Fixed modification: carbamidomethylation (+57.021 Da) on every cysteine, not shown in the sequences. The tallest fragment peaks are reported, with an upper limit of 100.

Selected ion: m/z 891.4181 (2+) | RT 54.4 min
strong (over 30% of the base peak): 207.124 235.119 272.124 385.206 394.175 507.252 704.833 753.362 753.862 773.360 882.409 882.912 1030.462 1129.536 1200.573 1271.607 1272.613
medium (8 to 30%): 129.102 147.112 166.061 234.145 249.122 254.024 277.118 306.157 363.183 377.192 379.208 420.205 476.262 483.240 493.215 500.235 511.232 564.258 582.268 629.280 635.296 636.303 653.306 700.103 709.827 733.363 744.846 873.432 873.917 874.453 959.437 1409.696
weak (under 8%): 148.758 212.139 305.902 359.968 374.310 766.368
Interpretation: EFPHAAVAADHELCSK (99%)
PTMs: only the fixed ones | Elemental formula: C77H116N22O25S | Precursor mass error: +0.8 ppm | Intensity explained: 81% | Source protein: Gamma-glutamyltransferase (NEMVEDRAFT_v1g100407, A7S179) | Residues: 34-49 | Precursor neutral mass: 1780.822 Da
Peak assignments:
* 129.102 = y1-18
* 147.112 = y1
* 207.124 = internal-PH-28
* 234.145 = y2
* 235.119 = internal-PH
* 249.122 = a2
* 277.118 = b2
* 306.157 = internal-PHA
* 377.192 = internal-PHAA
* 379.208 = internal-HAAV
* 394.175 = y3
* 476.262 = internal-PHAAV
* 493.215 = b4-18
* 507.252 = y4
* 511.232 = b4
* 564.258 = b5-18
* 582.268 = b5
* 629.280 = b12-18^2+
* 635.296 = b6-18
* 636.303 = y5
* 653.306 = b6
* 704.833 = y13^2+
* 744.846 = y14-17^2+
* 753.362 = y14^2+
* 753.862 = y14^2+ isotope
* 773.360 = y6
* 882.409 = precursor-18^2+
* 882.912 = precursor-17^2+
* 959.437 = y8
* 1030.462 = y9
* 1129.536 = y10
* 1200.573 = y11
* 1271.607 = y12
* 1272.613 = y12 isotope

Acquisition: The biological material was derived from Nematostella vectensis. Digestion was done with trypsin. Acquisition details: instrument Q Exactive, fragmentation HCD.